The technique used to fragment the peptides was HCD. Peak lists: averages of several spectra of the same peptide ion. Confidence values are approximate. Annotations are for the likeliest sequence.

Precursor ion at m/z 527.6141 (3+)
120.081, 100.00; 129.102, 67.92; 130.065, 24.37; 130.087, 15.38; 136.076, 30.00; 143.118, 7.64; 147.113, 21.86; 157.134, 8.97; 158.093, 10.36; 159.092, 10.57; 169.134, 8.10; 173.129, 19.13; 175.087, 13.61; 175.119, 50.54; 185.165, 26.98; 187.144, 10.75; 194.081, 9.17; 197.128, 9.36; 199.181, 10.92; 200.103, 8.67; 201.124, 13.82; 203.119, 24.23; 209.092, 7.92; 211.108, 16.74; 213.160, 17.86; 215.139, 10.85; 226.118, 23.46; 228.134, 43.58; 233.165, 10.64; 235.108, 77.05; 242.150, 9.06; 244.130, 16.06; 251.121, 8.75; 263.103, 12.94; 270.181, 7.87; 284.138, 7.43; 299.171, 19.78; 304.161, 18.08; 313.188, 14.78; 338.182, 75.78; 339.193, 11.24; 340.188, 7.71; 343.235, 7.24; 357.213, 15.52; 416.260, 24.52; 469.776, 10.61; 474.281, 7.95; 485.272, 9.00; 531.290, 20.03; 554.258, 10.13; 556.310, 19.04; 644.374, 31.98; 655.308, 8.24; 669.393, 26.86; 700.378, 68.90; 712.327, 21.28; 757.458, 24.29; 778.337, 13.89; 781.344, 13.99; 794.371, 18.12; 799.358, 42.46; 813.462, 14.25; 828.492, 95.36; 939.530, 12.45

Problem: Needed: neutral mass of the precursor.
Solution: It comes to 1579.820 Da, via (m/z − 1.00728) × 3.

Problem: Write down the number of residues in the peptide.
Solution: 14 amino acid residues.

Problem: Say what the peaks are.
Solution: 136.076: imm. Y, 158.093: y_1-NH3, 175.119: y_1, 226.118: b_2-H2O, 244.130: b_2, 313.188: internal QLA, 338.182: y_2, 485.272: b_4, 554.258: y_4, 556.310: b_5, 655.308: y_5, 669.393: b_6, 712.327: y_6, 781.344: y_7-H2O, 799.358: y_7

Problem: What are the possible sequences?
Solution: DKQLALISGTTDYR (very strong)

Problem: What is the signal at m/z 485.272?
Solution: The peak at m/z 485.272 is the ion b_4, which here means the first 4 residues (DKQL), charge 1+.

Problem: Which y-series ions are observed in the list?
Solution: y1, y2, y4, y5, y6 and y7.